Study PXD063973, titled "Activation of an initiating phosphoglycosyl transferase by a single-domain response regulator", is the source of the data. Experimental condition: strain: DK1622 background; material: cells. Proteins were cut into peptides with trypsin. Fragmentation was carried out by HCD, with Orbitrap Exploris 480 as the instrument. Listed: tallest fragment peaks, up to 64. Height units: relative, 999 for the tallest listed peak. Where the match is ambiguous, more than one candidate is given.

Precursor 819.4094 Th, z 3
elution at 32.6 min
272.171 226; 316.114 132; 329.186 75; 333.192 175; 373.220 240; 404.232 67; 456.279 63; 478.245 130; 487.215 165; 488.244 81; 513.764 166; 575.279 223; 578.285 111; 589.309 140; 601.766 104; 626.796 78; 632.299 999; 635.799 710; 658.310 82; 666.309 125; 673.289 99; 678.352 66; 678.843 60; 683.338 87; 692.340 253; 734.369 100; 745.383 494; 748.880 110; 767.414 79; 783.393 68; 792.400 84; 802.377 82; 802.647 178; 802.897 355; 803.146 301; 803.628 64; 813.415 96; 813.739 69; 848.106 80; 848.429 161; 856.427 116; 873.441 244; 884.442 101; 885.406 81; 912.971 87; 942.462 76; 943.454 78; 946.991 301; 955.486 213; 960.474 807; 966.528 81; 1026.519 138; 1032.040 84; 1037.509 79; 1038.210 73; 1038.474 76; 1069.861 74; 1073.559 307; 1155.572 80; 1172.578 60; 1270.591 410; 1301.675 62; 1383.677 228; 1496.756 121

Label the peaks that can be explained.
272.171  y2 +PR
373.220  y3 +T
488.244  y4 +D
575.279  y5 +S
632.299  y6 +G
745.383  y7 +L
873.441  y8 +Q
960.474  y9 +S
1073.559  y10 +L
1301.675  y12 +DL
813.415  b7
884.442  b8 +A
955.486  b9 +A
478.245  b9^2+
1026.519  b10 +A
513.764  b10^2+
1155.572  b11 +E
578.285  b11^2+
1270.591  b12 +D
635.799  b12^2+
1383.677  b13 +L
692.340  b13^2+
1496.756  b14 +L
748.880  b14^2+
792.400  b15^2+ +S
856.427  b16^2+ +Q
912.971  b17^2+ +L
942.462  y9-H2O
943.454  y9-NH3
626.796  b12-H2O^2+
683.338  b13-H2O^2+
783.393  b15-H2O^2+
813.739  precursor-NH3^3+
316.114  internal AED

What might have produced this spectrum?
1. TTLREPDAAAEDLLSQLGSDTPR | 0.90

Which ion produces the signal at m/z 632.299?
That peak, m/z 632.299, is y6: the last 6 residues (GSDTPR), charge 1+.

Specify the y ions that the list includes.
y2, y3, y4, y5, y6, y7, y8, y9, y10 and y12.

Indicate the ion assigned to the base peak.
m/z 632.299 corresponds to y6, i.e. the last 6 residues (GSDTPR), charge 1+.

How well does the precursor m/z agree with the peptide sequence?
Theoretical m/z 819.4136; mass error -5.2 ppm.